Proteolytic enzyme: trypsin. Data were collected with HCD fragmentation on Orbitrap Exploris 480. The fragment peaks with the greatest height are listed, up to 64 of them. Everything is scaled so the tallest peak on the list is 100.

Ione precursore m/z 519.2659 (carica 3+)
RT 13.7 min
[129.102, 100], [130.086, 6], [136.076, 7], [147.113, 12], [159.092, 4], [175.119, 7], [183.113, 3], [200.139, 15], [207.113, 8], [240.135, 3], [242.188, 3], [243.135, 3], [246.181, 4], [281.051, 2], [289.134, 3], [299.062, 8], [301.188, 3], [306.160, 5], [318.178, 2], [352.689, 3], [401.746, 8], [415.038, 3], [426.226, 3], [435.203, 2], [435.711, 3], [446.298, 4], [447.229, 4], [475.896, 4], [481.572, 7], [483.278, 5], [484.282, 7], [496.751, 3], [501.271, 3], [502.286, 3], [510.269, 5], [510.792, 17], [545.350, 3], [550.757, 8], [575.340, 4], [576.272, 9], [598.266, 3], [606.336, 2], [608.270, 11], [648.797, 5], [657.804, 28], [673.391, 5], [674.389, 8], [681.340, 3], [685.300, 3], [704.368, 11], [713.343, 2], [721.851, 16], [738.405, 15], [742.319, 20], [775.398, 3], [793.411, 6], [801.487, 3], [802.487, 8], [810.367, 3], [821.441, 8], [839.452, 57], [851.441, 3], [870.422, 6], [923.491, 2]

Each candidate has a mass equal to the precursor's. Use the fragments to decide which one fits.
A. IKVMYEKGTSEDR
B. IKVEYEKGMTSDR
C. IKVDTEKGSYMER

Final answer: C, IKVDTEKGSYMER. Matched b and y ion counts: 6 for A, 5 for B and 12 for C.

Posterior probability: 0.95
Marked peaks: imm(Y) = 136.076, y1 = 175.119, b2 = 242.188, y3 = 435.203, y7++ = 435.711, y12+++ = 481.572, y9++ = 550.757, y4 = 598.266, y10++ = 608.270, y11-H2O++ = 648.797, y11++ = 657.804, y5 = 685.300, y12-NH3++ = 713.343, y12++ = 721.851, y6 = 742.319, y7 = 870.422
Likely also present: AKTYESIVK (2+), giving y1 = 147.113, b2 = 200.139, y2 = 246.181, b3 = 301.188, y4 = 446.298, y5 = 575.340, y6 = 738.405, b7 = 793.411, y7 = 839.452